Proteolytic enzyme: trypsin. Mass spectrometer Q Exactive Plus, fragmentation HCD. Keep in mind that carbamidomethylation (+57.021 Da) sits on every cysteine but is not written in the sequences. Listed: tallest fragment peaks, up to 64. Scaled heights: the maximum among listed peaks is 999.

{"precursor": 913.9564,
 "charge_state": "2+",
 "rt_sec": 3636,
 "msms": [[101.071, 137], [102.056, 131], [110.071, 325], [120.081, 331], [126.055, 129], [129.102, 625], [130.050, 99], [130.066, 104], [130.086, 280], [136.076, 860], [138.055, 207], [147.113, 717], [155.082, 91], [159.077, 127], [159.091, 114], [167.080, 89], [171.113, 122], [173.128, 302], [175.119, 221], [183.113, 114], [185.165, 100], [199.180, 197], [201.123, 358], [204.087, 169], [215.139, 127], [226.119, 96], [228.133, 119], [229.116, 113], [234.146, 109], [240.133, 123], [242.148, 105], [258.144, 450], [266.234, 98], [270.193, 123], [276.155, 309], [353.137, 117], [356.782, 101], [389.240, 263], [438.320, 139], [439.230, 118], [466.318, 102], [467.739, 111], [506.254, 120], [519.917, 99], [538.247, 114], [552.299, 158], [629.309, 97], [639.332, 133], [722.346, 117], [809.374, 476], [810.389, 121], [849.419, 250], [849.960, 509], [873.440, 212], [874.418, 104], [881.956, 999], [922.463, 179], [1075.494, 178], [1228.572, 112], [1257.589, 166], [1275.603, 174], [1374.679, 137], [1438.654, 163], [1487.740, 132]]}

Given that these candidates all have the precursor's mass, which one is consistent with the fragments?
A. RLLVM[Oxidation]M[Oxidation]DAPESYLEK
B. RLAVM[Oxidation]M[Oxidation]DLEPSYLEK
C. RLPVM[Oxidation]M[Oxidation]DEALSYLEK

(C)
Matched ions (b and y): 8 for A, 8 for B and 11 for C.

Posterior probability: 0.99
Annotation: 147.11 (y1) | 276.16 (y2) | 389.24 (y3) | 552.30 (y4) | 639.33 (y5) | 270.19 (b2) | 466.32 (b4) | 1075.49 (b9) | 538.25 (b9++) | 1275.60 (b11) | 1438.65 (b12) | 129.10 (y1-H2O) | 130.09 (y1-NH3) | 258.14 (y2-H2O) | 467.74 (y8-H2O++) | 1257.59 (b11-H2O) | 629.31 (b11-H2O++) | 1374.68 (b12-CH4SO) | 438.32 (a4) | 881.96 (parent-CH4SO++) | 102.06 (imm. E) | 136.08 (imm. Y)